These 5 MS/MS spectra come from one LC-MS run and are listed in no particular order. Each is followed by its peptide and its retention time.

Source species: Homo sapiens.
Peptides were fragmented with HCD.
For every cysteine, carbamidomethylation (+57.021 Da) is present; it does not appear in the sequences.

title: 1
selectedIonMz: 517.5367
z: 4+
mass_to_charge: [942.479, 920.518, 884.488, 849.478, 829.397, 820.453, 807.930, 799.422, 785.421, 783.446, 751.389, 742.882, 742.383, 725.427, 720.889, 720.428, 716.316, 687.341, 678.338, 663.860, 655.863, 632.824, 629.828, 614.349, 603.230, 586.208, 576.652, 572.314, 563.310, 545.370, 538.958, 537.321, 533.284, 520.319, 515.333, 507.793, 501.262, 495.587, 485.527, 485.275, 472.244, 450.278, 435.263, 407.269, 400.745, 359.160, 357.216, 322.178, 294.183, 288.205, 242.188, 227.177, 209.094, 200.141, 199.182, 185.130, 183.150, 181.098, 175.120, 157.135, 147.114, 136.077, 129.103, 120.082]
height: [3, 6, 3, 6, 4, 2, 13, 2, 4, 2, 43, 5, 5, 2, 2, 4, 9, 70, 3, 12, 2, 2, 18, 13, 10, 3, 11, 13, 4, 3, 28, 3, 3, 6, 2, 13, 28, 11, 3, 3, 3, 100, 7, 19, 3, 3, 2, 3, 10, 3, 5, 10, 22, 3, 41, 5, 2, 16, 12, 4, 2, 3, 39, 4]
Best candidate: EPLIIKDDEDVRENIIR
ID confidence: confident
Identified fragments:
mz,ion
450.278,y7^2
687.341,y11^2
751.389,y12^2
199.182,int. LI-CO
501.262,y12^3
538.958,y13^3
209.094,b2-H2O
629.828,y10^2
807.930,y13^2
614.349,y15^3
507.793,y8^2
572.314,y9^2
175.120,y1
576.652,y14^3
227.177,int. LI
435.263,b4-H2O
742.882,y12-NH3^2
242.188,int. IK
742.383,y12-H2O^2
563.310,y9-H2O^2
485.275,y16^4
359.160,int. KDD
678.338,y11-H2O^2
485.527,y16^4 iso1
472.244,int. IKDD
288.205,y2
400.745,y6^2
322.178,b3-H2O
515.333,y4
783.446,y6-NH3
799.422,y13-NH3^2
357.216,int. IKD
Recorded at 43.4 min

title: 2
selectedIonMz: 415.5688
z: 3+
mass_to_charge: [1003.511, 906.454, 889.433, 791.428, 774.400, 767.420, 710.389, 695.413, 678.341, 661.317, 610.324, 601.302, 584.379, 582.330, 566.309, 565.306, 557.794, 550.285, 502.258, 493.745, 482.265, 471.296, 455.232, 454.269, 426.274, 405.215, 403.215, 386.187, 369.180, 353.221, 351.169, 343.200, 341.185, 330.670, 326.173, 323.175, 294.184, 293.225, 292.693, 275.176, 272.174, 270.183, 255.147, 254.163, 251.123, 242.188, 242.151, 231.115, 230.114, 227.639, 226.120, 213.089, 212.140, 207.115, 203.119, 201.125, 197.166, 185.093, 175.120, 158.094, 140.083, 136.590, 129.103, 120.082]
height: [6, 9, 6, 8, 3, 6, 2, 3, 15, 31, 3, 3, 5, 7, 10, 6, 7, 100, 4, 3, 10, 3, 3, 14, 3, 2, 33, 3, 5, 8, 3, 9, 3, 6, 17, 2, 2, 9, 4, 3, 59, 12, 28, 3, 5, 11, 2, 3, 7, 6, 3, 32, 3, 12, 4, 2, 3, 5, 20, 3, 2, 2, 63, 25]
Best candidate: IKPDLQFMPR
ID confidence: confident
Identified fragments:
mz,ion
550.285,y4
272.174,y2
403.215,y3
213.089,int. PD
661.317,y5-NH3
255.147,y2-NH3
120.082,immonium F
175.120,y1
326.173,int. PDL
678.341,y5
454.269,b4
242.188,b2
566.309,y9^2
906.454,y7
791.428,y6
557.794,y9-NH3^2
227.639,b4^2
1003.511,y8
889.433,y7-NH3
185.093,int. PD-CO
502.258,y8^2
341.185,int. KPD
774.400,y6-NH3
158.094,y1-NH3
275.176,b5-H2O^2
386.187,y3-NH3
426.274,a4
601.302,int. PDLQF
254.163,y2-H2O
695.413,b6
493.745,y8-NH3^2
136.590,y2^2
242.151,int. LQ
Recorded at 43.3 min

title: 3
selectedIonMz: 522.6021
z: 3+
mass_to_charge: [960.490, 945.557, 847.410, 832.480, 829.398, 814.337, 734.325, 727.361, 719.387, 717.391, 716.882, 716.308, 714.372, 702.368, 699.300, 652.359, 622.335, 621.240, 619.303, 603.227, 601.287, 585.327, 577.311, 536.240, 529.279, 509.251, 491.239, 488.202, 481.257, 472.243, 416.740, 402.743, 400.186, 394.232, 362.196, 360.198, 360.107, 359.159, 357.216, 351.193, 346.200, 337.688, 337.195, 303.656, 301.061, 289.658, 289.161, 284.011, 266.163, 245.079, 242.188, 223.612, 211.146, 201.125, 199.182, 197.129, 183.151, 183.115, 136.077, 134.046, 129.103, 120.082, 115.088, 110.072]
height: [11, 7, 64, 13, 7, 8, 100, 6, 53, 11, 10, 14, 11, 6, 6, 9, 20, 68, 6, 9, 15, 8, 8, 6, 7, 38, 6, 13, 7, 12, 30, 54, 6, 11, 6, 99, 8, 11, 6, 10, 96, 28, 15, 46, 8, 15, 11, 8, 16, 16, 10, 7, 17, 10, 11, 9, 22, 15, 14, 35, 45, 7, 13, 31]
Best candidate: HKNEPLIIKDDED
ID confidence: confident
Identified fragments:
mz,ion
734.325,y6
360.198,b6^2
621.240,y5
847.410,y7
719.387,b6
303.656,b5^2
509.251,b4
134.046,y1
110.072,immonium H
416.740,b7^2
183.151,int. PL-CO
211.146,int. PL
245.079,y2-H2O
266.163,b2
716.308,y6-H2O
832.480,b7
488.202,int. KDDE
472.243,y8-NH3^2
960.490,y8
359.159,int. KDD
242.188,int. IK
716.882,b12^2
351.193,b6-H2O^2
603.227,y5-H2O
652.359,b11^2
360.107,y3-H2O
529.279,y9^2
829.398,y7-H2O
945.557,b8
481.257,a4
357.216,int. IKD
702.368,b6-NH3
362.196,b3-H2O
491.239,b4-H2O
Recorded at 29.6 min

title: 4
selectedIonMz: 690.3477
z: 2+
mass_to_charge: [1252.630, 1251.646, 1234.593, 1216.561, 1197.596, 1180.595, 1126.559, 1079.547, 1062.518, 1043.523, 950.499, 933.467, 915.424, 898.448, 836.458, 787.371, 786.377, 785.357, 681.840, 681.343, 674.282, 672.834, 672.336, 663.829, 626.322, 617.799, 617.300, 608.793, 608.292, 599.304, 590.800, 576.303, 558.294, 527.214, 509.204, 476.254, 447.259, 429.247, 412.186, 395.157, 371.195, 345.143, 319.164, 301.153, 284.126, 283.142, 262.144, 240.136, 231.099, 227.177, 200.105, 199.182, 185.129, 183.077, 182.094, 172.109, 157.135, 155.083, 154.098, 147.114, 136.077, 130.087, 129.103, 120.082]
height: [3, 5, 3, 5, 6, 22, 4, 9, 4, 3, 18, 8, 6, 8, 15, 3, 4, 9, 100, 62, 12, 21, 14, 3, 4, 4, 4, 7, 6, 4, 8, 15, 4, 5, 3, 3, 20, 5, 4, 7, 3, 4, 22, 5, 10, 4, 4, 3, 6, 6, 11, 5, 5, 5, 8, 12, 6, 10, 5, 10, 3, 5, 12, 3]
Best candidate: QATENFLEKGDK
ID confidence: confident
Identified fragments:
mz,ion
681.840,p-NH3^2
681.343,p-H2O^2
1180.595,y10
319.164,y3
447.259,y4
950.499,y8
576.303,y5
836.458,y7
674.282,b6-NH3
172.109,a2
129.103,y1-H2O
200.105,b2
284.126,b3-NH3
147.114,y1
1079.547,y9
590.800,y10^2
182.094,b2-H2O
933.467,y8-NH3
608.793,b11-H2O^2 iso1
915.424,b8-H2O
608.292,b11-H2O^2
231.099,int. TE
301.153,b3
130.087,y1-NH3
429.247,y4-H2O
183.077,b2-NH3
1216.561,b11-NH3
527.214,b5-NH3
283.142,b3-H2O
262.144,y2
626.322,y11^2
786.377,b7-H2O
1062.518,y9-NH3
345.143,int. TEN
617.799,b11^2 iso1
617.300,b11^2
558.294,y5-H2O
412.186,b4-H2O
787.371,b7-NH3
120.082,immonium F
1043.523,b9-H2O
Recorded at 53.2 min

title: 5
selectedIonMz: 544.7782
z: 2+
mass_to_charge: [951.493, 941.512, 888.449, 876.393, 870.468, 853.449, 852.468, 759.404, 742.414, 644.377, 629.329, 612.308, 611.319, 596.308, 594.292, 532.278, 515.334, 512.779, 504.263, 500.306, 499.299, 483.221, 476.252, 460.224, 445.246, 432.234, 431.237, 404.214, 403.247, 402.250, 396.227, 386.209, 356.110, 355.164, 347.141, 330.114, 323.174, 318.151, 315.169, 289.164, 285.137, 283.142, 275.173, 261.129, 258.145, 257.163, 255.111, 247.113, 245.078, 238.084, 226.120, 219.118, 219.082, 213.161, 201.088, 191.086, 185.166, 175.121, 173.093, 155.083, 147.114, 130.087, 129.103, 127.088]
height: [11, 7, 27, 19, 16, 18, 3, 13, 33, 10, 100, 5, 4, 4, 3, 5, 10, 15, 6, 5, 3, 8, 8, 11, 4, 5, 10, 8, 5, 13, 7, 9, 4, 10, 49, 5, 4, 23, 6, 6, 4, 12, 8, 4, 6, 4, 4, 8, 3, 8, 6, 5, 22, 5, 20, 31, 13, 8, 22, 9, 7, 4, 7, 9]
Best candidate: M[Oxidation]AQLPQEQK
ID confidence: confident
Identified fragments:
mz,ion
629.329,y5
347.141,b3
742.414,y6
191.086,a2
219.082,b2
853.449,y7-NH3
870.468,y7
512.779,p-CH4SO^2
283.142,b3-CH4SO
460.224,b4
355.164,int. PQE
155.083,b2-CH4SO
386.209,y3-H2O
275.173,y2
483.221,int. PQEQ
404.214,y3
396.227,b4-CH4SO
147.114,y1
129.103,y1-H2O
941.512,y8
315.169,y5^2
258.145,y2-NH3
226.120,int. PQ
432.234,a4
532.278,y4
612.308,y5-NH3
330.114,b3-NH3
257.163,y2-H2O
611.319,y5-H2O
130.087,y1-NH3
852.468,y7-H2O
Recorded at 31.8 min